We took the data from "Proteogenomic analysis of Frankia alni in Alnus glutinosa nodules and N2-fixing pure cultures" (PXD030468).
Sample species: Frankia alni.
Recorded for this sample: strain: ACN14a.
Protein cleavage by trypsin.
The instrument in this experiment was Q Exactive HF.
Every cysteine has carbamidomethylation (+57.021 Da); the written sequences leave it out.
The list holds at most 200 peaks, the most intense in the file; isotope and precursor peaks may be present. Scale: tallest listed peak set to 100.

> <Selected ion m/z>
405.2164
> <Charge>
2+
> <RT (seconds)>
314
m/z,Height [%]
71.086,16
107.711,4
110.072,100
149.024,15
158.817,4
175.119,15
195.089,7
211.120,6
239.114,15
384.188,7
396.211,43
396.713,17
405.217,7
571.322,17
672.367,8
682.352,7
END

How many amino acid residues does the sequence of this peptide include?
A total of 7 residues.

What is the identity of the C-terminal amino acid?
It is arginine (R).

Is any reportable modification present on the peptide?
No, none.

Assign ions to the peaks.
- 175.119: y1
- 571.322: y5
- 672.367: y6
- 239.114: b2
- 384.188: y3-NH3
- 211.120: a2
- 396.211: precursor-H2O++
- 405.217: precursor++
- 110.072: imm H
- 396.713: precursor-H2O++ 13C

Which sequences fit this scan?
HTAVPER (95%)